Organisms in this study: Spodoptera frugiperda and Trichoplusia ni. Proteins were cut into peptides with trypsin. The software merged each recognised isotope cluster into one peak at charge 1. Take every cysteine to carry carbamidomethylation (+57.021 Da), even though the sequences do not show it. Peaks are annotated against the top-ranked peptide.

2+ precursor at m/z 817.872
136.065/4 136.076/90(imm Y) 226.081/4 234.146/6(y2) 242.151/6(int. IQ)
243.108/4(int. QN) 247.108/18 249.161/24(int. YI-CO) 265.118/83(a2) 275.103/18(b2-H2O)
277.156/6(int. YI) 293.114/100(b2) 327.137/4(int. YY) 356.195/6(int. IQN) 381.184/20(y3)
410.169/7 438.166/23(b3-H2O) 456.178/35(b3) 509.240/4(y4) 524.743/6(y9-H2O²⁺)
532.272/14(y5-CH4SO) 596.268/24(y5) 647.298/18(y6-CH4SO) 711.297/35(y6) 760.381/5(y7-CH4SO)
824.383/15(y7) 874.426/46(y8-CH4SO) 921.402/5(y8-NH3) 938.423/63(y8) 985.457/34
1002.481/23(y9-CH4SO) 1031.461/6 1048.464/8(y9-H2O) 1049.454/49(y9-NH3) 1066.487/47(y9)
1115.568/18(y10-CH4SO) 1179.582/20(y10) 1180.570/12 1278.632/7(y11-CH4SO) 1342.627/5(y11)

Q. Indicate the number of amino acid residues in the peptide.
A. Peptide length = 13 residues.

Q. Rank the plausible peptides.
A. EYYIQNLDSQM(ox)SK
Confidence in the match: 99%
Next best: none